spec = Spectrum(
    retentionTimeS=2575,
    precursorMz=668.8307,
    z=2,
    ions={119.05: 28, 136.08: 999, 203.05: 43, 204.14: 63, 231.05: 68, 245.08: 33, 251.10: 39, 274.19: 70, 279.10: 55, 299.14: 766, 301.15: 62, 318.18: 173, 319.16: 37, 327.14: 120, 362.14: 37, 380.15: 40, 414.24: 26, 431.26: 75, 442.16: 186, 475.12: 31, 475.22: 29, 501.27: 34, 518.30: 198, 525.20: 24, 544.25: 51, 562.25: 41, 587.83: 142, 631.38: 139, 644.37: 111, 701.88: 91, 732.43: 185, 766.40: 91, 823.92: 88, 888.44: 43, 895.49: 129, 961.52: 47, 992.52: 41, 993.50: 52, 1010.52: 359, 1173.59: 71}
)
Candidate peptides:
- YYN[Deamidated]YTLSINGK	0.99
Monoisotopic mass: 1335.6347 Da
Precursor error: +9.1 ppm
Explained intensity: 78%
Backbone bonds with an ion: 9 of 10
Source protein: N-acetylglucosamine-6-sulfatase (GNS, P15586)
Location: 181-191
Neutral mass: 1335.647 Da
Order taken from the database: G10-K11
Assignments: immonium Y 136.08, a2 299.14, y9 1010.52, y5 518.30, b3 442.16, y7 732.43, y3 318.18, y6 631.38, y8 895.49, b2 327.14, y4 431.26, y10 1173.59, y2 204.14, y3-NH3 301.15, internal-YN[Deamidated] 279.10, y9-NH3 993.50, y9-H2O 992.52, internal-N[Deamidated]YT 380.15, internal-YN[Deamidated]-CO 251.10, internal-N[Deamidated]YT-H2O 362.14, y5-NH3 501.27, y4-NH3 414.24

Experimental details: The biological material was derived from Homo sapiens. Proteins were cut into peptides with trypsin. Fragmented using HCD.